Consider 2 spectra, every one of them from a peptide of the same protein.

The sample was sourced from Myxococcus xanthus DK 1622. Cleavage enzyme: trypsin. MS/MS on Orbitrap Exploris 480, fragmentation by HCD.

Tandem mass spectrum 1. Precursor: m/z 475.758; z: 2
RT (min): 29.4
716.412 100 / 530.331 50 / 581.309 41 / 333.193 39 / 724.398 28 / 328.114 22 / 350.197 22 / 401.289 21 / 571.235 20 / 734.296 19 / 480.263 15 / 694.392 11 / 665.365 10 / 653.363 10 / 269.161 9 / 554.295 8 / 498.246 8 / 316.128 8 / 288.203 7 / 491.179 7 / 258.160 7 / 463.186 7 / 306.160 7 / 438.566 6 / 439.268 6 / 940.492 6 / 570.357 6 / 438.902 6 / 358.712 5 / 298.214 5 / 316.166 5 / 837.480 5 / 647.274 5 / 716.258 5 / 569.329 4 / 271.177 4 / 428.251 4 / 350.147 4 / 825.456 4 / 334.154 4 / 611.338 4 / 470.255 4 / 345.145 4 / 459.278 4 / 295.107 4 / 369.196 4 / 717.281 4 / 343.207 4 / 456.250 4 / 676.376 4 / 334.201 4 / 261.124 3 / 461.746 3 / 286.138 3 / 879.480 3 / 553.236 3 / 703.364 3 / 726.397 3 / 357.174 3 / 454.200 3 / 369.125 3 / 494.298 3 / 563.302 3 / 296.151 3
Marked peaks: y2-17 at 271.177 | y2 at 288.203 | y5-17(2+) at 350.197 | y5(2+) at 358.712 | y3 at 401.289 | y4 at 530.331 | y5 at 716.412 | y6 at 879.480
Candidate: AYWELLR [high]
Probable second peptide in the scan: DKPDDYLTFWK, 3+, precursor 476.57. Ions: y2 at 333.193 | y3 at 480.263 | b5 at 571.235 | y4 at 581.309 | y5 at 694.392

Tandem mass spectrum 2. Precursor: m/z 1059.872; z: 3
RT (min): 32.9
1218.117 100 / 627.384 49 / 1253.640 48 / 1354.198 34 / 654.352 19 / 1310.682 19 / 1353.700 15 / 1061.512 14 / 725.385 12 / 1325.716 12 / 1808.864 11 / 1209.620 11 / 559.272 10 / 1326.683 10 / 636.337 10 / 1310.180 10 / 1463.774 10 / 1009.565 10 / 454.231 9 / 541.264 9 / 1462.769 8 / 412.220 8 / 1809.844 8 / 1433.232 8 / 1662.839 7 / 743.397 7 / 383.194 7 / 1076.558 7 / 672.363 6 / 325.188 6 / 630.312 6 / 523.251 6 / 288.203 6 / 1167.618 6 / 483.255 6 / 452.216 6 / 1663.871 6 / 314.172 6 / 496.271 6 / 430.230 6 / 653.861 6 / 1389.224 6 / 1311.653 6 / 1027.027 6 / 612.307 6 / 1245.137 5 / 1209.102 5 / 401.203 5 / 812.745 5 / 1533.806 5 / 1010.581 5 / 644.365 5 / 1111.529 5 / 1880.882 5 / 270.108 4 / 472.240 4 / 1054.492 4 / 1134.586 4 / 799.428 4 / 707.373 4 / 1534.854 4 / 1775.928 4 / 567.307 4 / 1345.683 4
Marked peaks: internal GDP at 270.108 | y2 at 288.203 | b3 at 314.172 | b4-18 at 383.194 | b4 at 401.203 | b5-18 at 454.231 | b5 at 472.240 | b6-18 at 541.264 | b6 at 559.272 | y5 at 627.384 | a7 at 644.365 | b7-18 at 654.352 | b7 at 672.363 | b8-18 at 725.385 | b8 at 743.397 | y7 at 799.428 | y9 at 1009.565 | y19(2+) at 1027.027 | y20(2+) at 1076.558 | y23-18(2+) at 1209.102 | b25-18(2+) at 1209.620 | y23(2+) at 1218.117 | y24-17(2+) at 1245.137 | y24(2+) at 1253.640 | y25(2+) at 1310.180 | y25(2+) 13C at 1310.682 | y13 at 1325.716 | y26(2+) at 1353.700 | y26(2+) 13C at 1354.198 | y27(2+) at 1389.224 | y14 at 1462.769 | y14 13C at 1463.774 | y15 at 1533.806 | y16 at 1662.839 | y17 at 1775.928
Candidate: ALESASLAPADVNYIEAHGTGTPLGDPIELR [high]

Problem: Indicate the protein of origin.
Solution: Polyketide synthase (MXAN_4292, Q1D4F6).